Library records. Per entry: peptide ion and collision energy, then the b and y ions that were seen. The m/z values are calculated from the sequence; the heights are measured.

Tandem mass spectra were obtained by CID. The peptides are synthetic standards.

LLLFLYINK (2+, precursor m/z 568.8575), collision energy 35
227.175 340 b2
261.156 70 y2
340.259 150 b3
374.240 110 y3
399.231 10 y6^2
455.773 170 y7^2
487.328 160 b4
512.315 40 y8^2
537.303 330 y4
600.412 200 b5
650.387 250 y5
763.475 140 b6
797.456 529 y6
876.559 90 b7
910.540 999 y7
990.602 40 b8
1023.624 30 y8

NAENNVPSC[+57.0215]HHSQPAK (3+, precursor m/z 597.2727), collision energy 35
186.087 60 b2
315.130 80 b3
429.173 20 b4
526.241 60 y9^2
530.293 90 y5
543.216 30 b5
562.233 130 b10^2
574.767 879 y10^2
624.301 160 y11^2
642.284 100 b6
681.323 160 y12^2
738.344 619 y13^2
739.337 180 b7
802.865 999 y14^2
804.411 300 y7
822.353 40 b15^2
838.384 40 y15^2
1148.527 20 y10

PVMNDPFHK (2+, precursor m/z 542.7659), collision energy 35
197.128 190 b2
284.172 70 y2
328.169 60 b3
379.185 10 y6^2
431.240 10 y3
442.212 80 b4
444.705 100 y7^2
469.713 120 b8^2
494.239 90 y8^2
528.293 999 y4
557.239 769 b5
643.320 70 y5
654.292 10 b6
757.363 190 y6
801.360 50 b7
888.403 799 y7
938.419 160 b8
987.472 60 y8

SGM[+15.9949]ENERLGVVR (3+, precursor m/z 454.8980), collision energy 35
145.061 54 b2
175.119 36 y1
274.187 91 y2
292.096 91 b3
350.235 109 y6^2
373.256 73 y3
410.666 73 b7^2
414.756 127 y7^2
421.139 109 b4
430.277 291 y4
467.208 109 b8^2
471.778 381 y8^2
495.719 36 b9^2
535.182 73 b5
536.299 999 y9^2
543.361 218 y5
545.253 18 b10^2
609.817 926 y10^2
638.327 345 y11^2
820.325 18 b7

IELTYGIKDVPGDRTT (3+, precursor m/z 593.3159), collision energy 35
243.134 100 b2
323.661 470 y6^2
356.218 20 b3
373.196 10 y7^2
377.214 10 y3
457.266 20 b4
459.768 10 b8^2
492.241 20 y4
494.757 30 y9^2
517.282 120 b9^2
549.263 110 y5
551.299 20 y10^2
566.816 240 b10^2
579.809 90 y11^2
615.342 10 b11^2
620.329 10 b5
646.315 649 y6
661.341 120 y12^2
677.350 20 b6
711.865 220 y13^2
745.384 20 y7
768.407 999 y14^2
790.435 20 b7
829.941 30 b15^2
832.928 170 y15^2
1033.556 70 b9
1132.625 140 b10

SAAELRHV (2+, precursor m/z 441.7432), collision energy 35
159.076 140 b2
230.114 80 b3
255.145 80 y2
262.669 20 y4^2
327.190 40 y5^2
359.156 70 b4
362.709 999 y6^2
383.204 380 b7^2
398.227 110 y7^2
411.246 170 y3
472.240 40 b5
524.330 330 y4
628.341 140 b6
653.373 220 y5
724.410 310 y6
765.400 100 b7

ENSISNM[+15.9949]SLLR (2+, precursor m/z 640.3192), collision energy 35
244.093 40 b2
288.203 140 y2
331.125 40 b3
401.287 50 y3
418.718 10 y7^2
444.209 50 b4
475.260 40 y8^2
488.319 210 y4
518.776 100 y9^2
531.241 50 b5
575.798 40 y10^2
635.354 50 y5
749.397 200 y6
792.319 30 b7
836.429 999 y7
949.514 80 y8
992.435 20 b9
1036.546 120 y9
1105.519 50 b10